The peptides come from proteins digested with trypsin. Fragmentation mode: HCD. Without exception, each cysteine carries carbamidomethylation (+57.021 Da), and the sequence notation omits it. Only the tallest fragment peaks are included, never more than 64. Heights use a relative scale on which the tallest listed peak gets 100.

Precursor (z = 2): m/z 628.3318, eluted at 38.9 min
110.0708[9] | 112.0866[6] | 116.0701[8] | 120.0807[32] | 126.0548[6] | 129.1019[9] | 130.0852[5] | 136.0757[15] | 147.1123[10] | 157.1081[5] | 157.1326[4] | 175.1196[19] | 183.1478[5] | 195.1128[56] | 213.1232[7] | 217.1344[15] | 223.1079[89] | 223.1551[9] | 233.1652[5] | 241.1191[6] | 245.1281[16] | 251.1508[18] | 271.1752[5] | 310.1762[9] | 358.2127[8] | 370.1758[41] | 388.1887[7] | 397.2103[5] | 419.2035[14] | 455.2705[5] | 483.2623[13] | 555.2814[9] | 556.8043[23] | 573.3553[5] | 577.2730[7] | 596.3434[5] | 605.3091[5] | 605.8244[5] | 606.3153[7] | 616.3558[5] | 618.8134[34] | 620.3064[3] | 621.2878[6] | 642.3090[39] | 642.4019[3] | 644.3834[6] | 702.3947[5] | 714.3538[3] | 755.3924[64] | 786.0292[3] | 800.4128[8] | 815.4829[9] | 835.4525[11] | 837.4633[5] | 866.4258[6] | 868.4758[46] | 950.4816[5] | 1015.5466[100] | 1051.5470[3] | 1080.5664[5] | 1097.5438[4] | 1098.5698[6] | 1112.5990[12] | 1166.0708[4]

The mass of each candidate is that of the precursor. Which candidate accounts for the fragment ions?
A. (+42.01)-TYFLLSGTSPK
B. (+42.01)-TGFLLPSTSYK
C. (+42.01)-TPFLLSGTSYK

C, i.e. (+42.01)-TPFLLSGTSYK. b and y ions matched: 3 for A, 5 for B and 12 for C.

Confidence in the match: 0.99
Interpreted peaks:
ion	m/z
a1	116.0701
immonium F	120.0807
y1-H2O	129.1019
y1-NH3	130.0852
immonium Y	136.0757
y1	147.1123
a2	213.1232
PF-CO internal	217.1344
b2-H2O	223.1079
b2	241.1191
PF internal	245.1281
y2	310.1762
PFL internal	358.2127
b3-H2O	370.1758
b3	388.1887
y3	397.2103
b4-H2O	483.2623
y5	555.2814
y10++	556.8043
b5-H2O	596.3434
y6	642.3090
y7	755.3924
y8	868.4758
y9	1015.5466
y10	1112.5990